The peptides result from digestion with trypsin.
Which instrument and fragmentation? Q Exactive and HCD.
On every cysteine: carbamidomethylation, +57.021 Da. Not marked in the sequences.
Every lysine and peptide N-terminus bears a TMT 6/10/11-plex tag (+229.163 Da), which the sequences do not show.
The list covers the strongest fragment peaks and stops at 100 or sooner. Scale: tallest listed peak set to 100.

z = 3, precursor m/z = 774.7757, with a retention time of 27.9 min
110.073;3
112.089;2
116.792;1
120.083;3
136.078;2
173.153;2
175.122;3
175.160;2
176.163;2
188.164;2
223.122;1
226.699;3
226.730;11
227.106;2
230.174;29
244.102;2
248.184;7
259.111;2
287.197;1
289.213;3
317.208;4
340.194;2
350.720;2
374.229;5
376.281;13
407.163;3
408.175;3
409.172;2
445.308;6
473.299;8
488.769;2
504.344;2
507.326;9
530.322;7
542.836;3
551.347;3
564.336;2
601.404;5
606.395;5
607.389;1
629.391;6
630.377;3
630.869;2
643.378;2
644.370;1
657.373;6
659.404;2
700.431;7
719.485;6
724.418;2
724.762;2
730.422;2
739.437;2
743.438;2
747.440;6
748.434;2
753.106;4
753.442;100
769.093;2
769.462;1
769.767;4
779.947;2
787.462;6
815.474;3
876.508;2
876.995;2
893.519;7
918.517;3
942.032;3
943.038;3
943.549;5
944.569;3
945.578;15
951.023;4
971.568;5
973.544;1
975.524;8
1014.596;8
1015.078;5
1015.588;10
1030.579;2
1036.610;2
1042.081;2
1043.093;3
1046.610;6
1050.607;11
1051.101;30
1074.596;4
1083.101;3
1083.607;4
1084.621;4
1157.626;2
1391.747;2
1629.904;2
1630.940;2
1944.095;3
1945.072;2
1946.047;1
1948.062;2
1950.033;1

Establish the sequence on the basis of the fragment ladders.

The precursor m/z of 774.7757 at charge 3+ translates to a neutral mass of 2321.305 Da.

y ions: C-terminus first, starting mass water plus a proton (19.018):
y1 376.281: +357.263 = K(+229.16)
y2 507.326: +131.045 = M
y3 606.395: +99.069 = V
y4 719.485: +113.090 = L/I
y6 945.578: +226.093 = a gap (could be E + P, in either order)
From the last y ion up to MH+: 1376.73 = a stretch that the mass alone does not identify

b series, N-terminal residue first, counted from a proton (1.007):
b1 317.208: +316.201 = S with the terminal +229.16
b2 374.229: +57.021 = G
b3 473.299: +99.070 = V
b4 530.322: +57.023 = G
b5 629.391: +99.069 = V
b6 700.431: +71.040 = A
b7 787.462: +87.031 = S
b9 975.524: +188.062 = a gap (could be G + M, or S + T, in either order)
b10 1074.596: +99.072 = V

Between the cleavages of b 1074.596 and y 945.578, by the precursor mass: 303.15 = a gap (could be M(+15.99) + R, in either order)

The steps fix SGVGVAS(188.062 Da)V(303.15 Da)(226.093 Da)LVMK, where a mass stands for residues that they leave open. Mass does not tell L from I, so L stands for either.

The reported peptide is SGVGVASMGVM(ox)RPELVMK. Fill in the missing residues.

188.062 Da is MG, whose residues add up to 188.062.
303.15 Da is M(ox)R, whose residues add up to 303.137.
226.093 Da is PE, whose residues add up to 226.095.
Peptide mass: 2321.268 Da (calculated).

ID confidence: secure, 99%
Matched peaks: y1 +K 376.281, y2 +M 507.326, y3 +V 606.395, y4 +L 719.485, y6 +PE 945.578, y7++ +R 551.347, b1 +S 317.208, b2 +G 374.229, b3 +V 473.299, b4 +G 530.322, b5 +V 629.391, b6 +A 700.431, b7 +S 787.462, b9 +MG 975.524, b10 +V 1074.596, y7-NH3++ 542.836, b11-CH4SO 1157.626, a1 289.213, a3 445.308, a5 601.404, a10 1046.610, p-CH4SO+++ 753.442, p-NH3+++ 769.093, int PEL 340.194, immonium R-NH3 112.089, intact tag 230.174, y3 isotope 607.389